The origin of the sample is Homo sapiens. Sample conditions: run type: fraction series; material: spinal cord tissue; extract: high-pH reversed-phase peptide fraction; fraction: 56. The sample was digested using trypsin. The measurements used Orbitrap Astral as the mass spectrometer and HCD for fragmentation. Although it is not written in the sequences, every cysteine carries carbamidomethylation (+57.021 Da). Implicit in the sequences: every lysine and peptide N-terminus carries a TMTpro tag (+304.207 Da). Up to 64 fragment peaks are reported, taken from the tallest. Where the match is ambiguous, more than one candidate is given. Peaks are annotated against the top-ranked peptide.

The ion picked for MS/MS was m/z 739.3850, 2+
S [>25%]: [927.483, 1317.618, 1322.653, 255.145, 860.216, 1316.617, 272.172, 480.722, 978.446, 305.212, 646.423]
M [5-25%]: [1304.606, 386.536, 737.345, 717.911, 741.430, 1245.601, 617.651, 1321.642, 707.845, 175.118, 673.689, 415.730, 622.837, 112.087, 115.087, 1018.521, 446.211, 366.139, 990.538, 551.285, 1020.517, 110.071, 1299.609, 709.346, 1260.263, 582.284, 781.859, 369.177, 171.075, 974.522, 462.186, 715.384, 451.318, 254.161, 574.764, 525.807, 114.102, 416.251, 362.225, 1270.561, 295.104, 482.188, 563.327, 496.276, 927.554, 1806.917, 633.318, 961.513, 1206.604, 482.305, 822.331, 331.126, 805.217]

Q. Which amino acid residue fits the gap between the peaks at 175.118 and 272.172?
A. Taking the difference yields 97.054, in agreement with proline (P), residue mass 97.053.

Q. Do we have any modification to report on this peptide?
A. No.

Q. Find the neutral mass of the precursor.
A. (m/z − 1.00728) × 2 = 1476.755 Da.

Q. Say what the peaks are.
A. 175.118 y1, 272.172 y2, 482.305 y4, 741.430 y7, 927.483 y9, 551.285 b2, 737.345 b4, 1206.604 b9, 254.161 y2-H2O, 255.145 y2-NH3, 978.446 b7-H2O, 709.346 a4, 112.087 immonium R-NH3, 305.212 intact tag

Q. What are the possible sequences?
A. MDGEATSPLPR - almost certain

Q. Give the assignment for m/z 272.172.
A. mz=272.172; ion=y2; description=the last 2 residues (PR), charge 1+

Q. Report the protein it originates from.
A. Pleckstrin homology-like domain family B member 1 (PHLDB1, Q86UU1), residues 965 to 975.